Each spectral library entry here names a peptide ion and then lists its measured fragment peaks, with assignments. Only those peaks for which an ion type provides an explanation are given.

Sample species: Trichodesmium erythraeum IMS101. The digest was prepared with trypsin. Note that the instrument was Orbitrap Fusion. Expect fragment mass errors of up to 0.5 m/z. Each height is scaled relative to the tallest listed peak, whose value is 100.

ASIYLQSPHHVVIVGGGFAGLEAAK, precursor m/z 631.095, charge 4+
136.13 (Intensität 28) [Y immonium];
159.17 (Intensität 16) [b(2)];
254.08 (Intensität 22) [b(3)-H2O];
289.26 (Intensität 21) [y(3)];
407.22 (Intensität 14) [a(4)];
418.24 (Intensität 21) [y(4)];
531.22 (Intensität 33) [y(5)];
532.21 (Intensität 13) [y(5) M+1];
567.73 (Intensität 14) [b(10)²⁺];
570.27 (Intensität 13) [y(6)-H2O];
588.30 (Intensität 100) [y(6)];
589.30 (Intensität 36) [y(6) M+1];
617.25 (Intensität 28) [b(11)²⁺];
659.43 (Intensität 55) [y(7)];
660.35 (Intensität 22) [y(7) M+1];
667.35 (Intensität 29) [b(12)²⁺];
723.38 (Intensität 25) [b(13)²⁺];
977.44 (Intensität 24) [y(11)]
P(correct): 99%

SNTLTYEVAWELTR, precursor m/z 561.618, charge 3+
159.06 (Intensität 28) [W immonium];
175.12 (Intensität 22) [y(1)];
202.08 (Intensität 12) [b(2)];
258.17 (Intensität 22) [y(2)-H2O];
276.07 (Intensität 15) [y(2)];
303.14 (Intensität 12) [b(3)];
371.18 (Intensität 9) [y(3)-H2O];
389.22 (Intensität 36) [y(3)];
390.16 (Intensität 9) [y(3) M+1];
499.23 (Intensität 9) [b(5)-H2O];
500.20 (Intensität 11) [b(5)-NH3 or y(4)-H2O];
518.26 (Intensität 65) [y(4)];
519.27 (Intensität 24) [y(4) M+1];
662.32 (Intensität 9) [b(6)-H2O];
704.32 (Intensität 100) [y(5)];
705.35 (Intensität 41) [y(5) M+1];
775.36 (Intensität 75) [y(6)];
776.34 (Intensität 30) [y(6) M+1];
791.30 (Intensität 15) [b(7)-H2O];
874.53 (Intensität 21) [y(7)];
1003.48 (Intensität 15) [y(8)]
P(correct): 99%